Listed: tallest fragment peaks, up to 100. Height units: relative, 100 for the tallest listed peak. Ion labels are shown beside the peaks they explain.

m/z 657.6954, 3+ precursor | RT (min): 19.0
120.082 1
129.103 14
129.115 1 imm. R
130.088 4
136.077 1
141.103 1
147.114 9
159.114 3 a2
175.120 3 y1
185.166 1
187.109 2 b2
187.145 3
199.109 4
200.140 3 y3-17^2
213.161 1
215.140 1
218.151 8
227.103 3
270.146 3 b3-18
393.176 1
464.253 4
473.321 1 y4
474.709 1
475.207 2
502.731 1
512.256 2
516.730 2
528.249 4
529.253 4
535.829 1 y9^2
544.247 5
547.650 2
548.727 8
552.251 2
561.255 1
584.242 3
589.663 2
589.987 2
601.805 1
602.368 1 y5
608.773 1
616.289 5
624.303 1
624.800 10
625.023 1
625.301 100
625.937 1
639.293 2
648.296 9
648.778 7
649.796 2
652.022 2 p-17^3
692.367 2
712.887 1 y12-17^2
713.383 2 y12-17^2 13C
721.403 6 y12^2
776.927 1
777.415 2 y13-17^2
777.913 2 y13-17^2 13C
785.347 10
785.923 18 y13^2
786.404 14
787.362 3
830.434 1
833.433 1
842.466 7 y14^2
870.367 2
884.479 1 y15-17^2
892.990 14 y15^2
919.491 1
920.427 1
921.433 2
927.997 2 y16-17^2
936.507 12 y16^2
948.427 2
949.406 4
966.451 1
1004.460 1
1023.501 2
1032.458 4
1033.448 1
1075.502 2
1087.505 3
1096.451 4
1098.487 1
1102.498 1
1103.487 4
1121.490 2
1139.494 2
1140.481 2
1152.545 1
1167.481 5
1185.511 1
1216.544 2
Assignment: VSTIEQNEARQLEGLKR
P(correct): 0.99
Modifications: none | Elemental formula: C82H143N27O29 | Monoisotopic mass: 1970.0545 Da | Source protein: Resolvase, N-terminal catalytic domain protein (DEACI_0325, A0A8S0X6E1) | Location: 8-24 | Taxon: Acididesulfobacillus acetoxydans | Precursor neutral mass: 1970.064 Da | Residues the ladder does not order: Q6-E8, A9-L12, G14-K16

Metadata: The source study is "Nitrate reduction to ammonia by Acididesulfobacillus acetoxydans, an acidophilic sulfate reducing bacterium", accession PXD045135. Origin (species): Acididesulfobacillus acetoxydans. Experimental condition: strain: DSM 29876; material: cells; medium: anoxic basal medium with glycerol and yeast extract; time: mid-exponential phase; treatment: sulfate as electron acceptor (20 mM sulfate). Digestion enzyme: trypsin. Run on Orbitrap Exploris 480, fragmented with HCD.